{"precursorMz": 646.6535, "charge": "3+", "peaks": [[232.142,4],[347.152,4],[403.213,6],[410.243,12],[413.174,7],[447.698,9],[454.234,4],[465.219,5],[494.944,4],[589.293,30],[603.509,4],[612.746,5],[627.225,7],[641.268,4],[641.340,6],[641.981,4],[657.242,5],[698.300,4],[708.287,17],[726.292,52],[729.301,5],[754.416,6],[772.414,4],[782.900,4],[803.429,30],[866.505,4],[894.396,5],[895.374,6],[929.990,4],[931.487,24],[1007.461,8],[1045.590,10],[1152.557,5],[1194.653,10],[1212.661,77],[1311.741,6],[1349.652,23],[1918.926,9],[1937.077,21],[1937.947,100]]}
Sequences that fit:
  TC[Carbamidomethyl]FSMVPALQK[hydroxyisobutyryl]ELDGR [0.40]
Precursor neutral mass: 1936.939 Da
Peaks accounted for: 232.142 = y2, 410.243 = int(PALQ), 465.219 = int(FSMV), 589.293 = y5, 627.225 = b5, 698.300 = a6, 708.287 = b6-H2O, 726.292 = b6, 803.429 = y6, 894.396 = b8, 931.487 = y7, 1007.461 = b9, 1194.653 = y10-H2O, 1212.661 = y10, 1311.741 = y11, 1349.652 = b11, 1937.947 = parent

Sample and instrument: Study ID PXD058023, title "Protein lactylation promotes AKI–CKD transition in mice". Species sampled: Mus musculus. Sample conditions: material: kidney. Digestion enzyme: trypsin. Data acquired on timsTOF Pro. Fragments with a clear isotope pattern were recalculated as singly charged ions.